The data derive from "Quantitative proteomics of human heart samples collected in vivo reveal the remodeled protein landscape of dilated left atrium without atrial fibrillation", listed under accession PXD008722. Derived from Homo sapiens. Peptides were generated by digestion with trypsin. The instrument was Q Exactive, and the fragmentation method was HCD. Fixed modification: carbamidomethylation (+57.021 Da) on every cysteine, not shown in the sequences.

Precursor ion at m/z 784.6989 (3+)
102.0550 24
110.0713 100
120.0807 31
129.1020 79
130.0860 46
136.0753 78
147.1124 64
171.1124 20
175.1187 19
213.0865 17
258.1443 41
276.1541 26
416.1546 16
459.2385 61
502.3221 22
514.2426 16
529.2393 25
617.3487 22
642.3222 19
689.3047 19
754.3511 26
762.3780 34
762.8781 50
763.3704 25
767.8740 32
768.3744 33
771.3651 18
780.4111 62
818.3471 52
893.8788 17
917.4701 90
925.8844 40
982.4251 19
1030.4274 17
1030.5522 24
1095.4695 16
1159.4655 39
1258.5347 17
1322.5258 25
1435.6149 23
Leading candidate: VAM[+15.9949]SHFEPN[+0.9840]EYIHYDLLEK
Probability: 0.95
Monoisotopic mass: 2351.0780 Da | Matched intensity: 86% | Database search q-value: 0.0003 | Species: Homo sapiens
Fragment assignments:
102.0550 imm. E
110.0713 imm. H
120.0807 imm. F
129.1020 y1-H2O+
130.0860 y1-NH3+
136.0753 imm. Y
147.1124 y1+
171.1124 b2+
213.0865 int(PN[+0.9840])
258.1443 y2-H2O+
276.1541 y2+
416.1546 int(HYD)
459.2385 y7++
502.3221 y4+
529.2393 int(IHYD)
617.3487 y5+
689.3047 b6+
754.3511 b7-CH4SO+
767.8740 y12++
768.3744 y12++ isotope
780.4111 y6+
818.3471 b7+
917.4701 y7+
925.8844 b15++
982.4251 b16++
1030.4274 b9+
1030.5522 y8+
1095.4695 b10-CH4SO+
1159.4655 b10+
1258.5347 b11-CH4SO+
1322.5258 b11+
1435.6149 b12+